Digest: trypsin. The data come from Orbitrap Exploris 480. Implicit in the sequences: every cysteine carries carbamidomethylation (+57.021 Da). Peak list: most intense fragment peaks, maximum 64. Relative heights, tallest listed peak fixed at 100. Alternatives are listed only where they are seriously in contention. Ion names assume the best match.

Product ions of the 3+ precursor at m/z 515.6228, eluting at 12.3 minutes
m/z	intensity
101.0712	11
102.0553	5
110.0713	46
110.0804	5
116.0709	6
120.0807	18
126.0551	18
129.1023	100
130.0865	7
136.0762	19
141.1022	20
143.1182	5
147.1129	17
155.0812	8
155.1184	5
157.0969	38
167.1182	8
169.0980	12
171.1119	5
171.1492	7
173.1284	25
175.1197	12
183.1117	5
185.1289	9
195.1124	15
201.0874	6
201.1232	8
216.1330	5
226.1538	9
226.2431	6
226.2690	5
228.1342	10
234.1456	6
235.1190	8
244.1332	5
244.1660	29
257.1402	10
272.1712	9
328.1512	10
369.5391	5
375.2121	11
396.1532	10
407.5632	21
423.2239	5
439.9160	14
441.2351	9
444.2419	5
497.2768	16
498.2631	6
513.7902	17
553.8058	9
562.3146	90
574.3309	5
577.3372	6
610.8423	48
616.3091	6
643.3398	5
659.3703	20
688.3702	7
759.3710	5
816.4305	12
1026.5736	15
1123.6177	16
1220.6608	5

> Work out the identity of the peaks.
175.1197 = y1 +R | 272.1712 = y2 +P | 574.3309 = y5 +SSK | 688.3702 = y6 +N | 816.4305 = y7 +Q | 1026.5736 = y9 +PL | 513.7902 = y9^2+ | 1123.6177 = y10 +P | 562.3146 = y10^2+ | 1220.6608 = y11 +P | 610.8423 = y11^2+ | 659.3703 = y12^2+ +P | 439.9160 = y12^3+ | 157.0969 = b2 +GV | 228.1342 = b3 +A | 553.8058 = y10-NH3^2+ | 129.1023 = a2 | 141.1022 = internal AP-CO | 143.1182 = internal VA-CO | 167.1182 = internal PP-CO | 169.0980 = internal AP | 171.1119 = internal VA | 195.1124 = internal PP | 216.1330 = internal SK | 226.1538 = internal KP | 101.0712 = immonium Q

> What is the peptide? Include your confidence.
{"GVAPPPPLQNSSKPR": "99%"}